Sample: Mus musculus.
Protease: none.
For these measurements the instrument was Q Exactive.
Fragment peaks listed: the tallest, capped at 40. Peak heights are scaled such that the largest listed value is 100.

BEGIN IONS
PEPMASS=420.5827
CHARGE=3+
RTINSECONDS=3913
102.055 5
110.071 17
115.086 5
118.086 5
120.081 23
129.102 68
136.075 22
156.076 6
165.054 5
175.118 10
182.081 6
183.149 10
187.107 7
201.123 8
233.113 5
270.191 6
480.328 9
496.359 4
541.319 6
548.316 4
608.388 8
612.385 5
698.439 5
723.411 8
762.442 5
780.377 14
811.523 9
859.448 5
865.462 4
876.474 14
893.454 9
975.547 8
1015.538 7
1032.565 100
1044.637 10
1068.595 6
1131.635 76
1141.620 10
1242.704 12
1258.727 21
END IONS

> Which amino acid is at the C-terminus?
Arginine, i.e. R.

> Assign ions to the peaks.
ion	m/z
imm(F)	120.081
y1	175.118
int RI	270.191
y5-NH3	541.319
y7	762.442
y8-NH3	859.448
y8	876.474
y9	975.547
y10-NH3	1015.538
y10	1032.565
b11-NH3	1068.595
y11	1131.635

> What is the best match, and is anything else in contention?
KVGVNGFGRIGR [firm]

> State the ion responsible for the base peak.
The ion y10 gives the peak at m/z 1032.565; it corresponds to the last 10 residues (GVNGFGRIGR), charge 1+.

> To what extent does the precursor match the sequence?
A theoretical m/z of 420.5826 puts the error at +0.3 ppm.

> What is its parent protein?
Glyceraldehyde-3-phosphate dehydrogenase (Gapdh, P16858), residues 3 to 14 (other genes whose proteins hold it: 2).